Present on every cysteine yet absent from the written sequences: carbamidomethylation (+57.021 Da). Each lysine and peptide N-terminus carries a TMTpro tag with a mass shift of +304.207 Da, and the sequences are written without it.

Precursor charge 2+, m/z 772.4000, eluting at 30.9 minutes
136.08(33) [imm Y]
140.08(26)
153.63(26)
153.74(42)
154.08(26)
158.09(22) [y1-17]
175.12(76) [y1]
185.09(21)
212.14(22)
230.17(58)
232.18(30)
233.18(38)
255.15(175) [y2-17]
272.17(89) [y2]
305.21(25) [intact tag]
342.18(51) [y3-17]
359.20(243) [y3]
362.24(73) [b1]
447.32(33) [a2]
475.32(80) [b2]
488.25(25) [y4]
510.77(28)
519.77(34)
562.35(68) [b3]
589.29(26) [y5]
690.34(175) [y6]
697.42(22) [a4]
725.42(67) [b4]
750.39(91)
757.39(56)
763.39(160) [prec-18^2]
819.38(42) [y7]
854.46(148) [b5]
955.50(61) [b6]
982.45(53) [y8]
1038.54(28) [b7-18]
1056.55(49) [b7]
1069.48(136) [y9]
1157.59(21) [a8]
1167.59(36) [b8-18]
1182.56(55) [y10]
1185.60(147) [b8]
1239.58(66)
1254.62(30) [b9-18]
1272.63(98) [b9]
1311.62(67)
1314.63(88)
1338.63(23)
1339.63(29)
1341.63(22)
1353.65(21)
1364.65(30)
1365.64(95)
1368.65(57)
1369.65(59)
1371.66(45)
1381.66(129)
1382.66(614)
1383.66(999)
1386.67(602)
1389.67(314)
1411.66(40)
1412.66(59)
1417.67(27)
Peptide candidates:
* GLSYETTESPR | near certain, 99%
PTMs: only the fixed ones
Molecular formula: C60[13C]7H107N15[15N]2O24
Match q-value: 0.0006
Protein's organism: Mus musculus
Precursor neutral mass: 1542.785 Da

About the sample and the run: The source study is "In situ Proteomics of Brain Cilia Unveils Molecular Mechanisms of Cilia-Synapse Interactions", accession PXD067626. organism=Mus musculus. Experimental condition: extract: streptavidin-enriched biotinylated proteins; fraction: fraction 2. Digested with trypsin. Peptides were fragmented with HCD.